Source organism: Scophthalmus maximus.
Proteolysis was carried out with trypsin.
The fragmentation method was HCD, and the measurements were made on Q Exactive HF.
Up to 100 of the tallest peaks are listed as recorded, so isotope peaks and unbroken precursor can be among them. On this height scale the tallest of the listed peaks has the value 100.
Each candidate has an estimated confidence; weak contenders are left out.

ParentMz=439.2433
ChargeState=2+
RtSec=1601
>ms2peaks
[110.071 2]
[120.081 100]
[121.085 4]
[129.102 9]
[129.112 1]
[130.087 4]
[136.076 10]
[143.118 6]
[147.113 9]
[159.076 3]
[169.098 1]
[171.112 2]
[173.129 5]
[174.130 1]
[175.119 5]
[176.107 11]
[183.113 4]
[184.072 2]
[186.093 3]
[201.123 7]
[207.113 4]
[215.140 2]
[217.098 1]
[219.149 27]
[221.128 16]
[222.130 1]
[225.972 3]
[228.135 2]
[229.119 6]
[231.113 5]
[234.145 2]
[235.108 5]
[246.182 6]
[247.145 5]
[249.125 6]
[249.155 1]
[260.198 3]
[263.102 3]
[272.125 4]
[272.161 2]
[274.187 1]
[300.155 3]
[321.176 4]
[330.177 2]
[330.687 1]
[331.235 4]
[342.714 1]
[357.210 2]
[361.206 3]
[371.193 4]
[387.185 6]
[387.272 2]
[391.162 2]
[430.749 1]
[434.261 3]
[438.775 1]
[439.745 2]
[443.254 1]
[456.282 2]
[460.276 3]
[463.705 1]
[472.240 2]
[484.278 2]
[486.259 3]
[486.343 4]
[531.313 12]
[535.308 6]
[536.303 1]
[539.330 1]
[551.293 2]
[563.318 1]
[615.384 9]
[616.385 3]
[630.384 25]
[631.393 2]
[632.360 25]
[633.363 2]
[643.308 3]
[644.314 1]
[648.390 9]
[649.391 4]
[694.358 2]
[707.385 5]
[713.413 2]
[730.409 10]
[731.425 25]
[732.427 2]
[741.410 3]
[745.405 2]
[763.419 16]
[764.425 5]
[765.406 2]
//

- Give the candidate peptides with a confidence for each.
  FDEVLVR, near certain

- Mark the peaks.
  120.081  immonium F
121.085  immonium F isotope
129.112  immonium R
175.119  y1
235.108  a2
263.102  b2
274.187  y2
387.272  y3
486.343  y4
615.384  y5
616.385  y5 isotope
730.409  y6
Likely also present: FTVAEAIK (2+, m/z 439.75): y1 147.113, b2 249.125, y2 260.198, y3 331.235, y4 460.276, y5 531.313, y6 630.384